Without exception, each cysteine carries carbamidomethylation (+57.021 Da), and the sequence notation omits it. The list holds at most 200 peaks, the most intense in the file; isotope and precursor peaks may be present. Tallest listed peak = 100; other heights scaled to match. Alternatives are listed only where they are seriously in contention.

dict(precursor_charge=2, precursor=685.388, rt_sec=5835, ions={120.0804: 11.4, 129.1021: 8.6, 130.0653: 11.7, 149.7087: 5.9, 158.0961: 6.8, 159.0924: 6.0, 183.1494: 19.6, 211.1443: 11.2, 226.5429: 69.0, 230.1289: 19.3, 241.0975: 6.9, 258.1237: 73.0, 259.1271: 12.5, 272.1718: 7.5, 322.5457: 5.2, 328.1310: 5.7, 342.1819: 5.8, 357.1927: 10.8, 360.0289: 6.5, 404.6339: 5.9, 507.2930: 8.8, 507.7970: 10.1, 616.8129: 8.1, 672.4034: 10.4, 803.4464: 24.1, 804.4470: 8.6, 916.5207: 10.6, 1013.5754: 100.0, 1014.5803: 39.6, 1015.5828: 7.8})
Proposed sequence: WAVPLMSSLLPR
Match confidence: 99%
Other contenders: none close
PTMs: none | Share of listed intensity explained: 72% | Bonds covered: 6 of 11 | Protein match: Alpha-1,4 glucan phosphorylase (FOMPIDRAFT_1124792, S8FLU7) | Observed mass: 1368.761 Da
Interpreted peaks:
y2	272.17
y6	672.40
y7	803.45
y8	916.52
y9	1013.58
y9^2	507.29
b2	258.12
b3	357.19
a2	230.13
int. PL-28	183.15
int. PL	211.14
int. PLM	342.18
imm W	159.09
b2 13C	259.13
y9^2 13C	507.80
y7 13C	804.45
y9 13C	1014.58
y9 13C2	1015.58

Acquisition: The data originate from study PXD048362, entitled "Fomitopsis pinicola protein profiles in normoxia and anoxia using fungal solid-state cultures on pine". Organism(s): Fomitopsis pinicola. Digestion enzyme: trypsin. Measurements were performed with Orbitrap Exploris 480 as the instrument.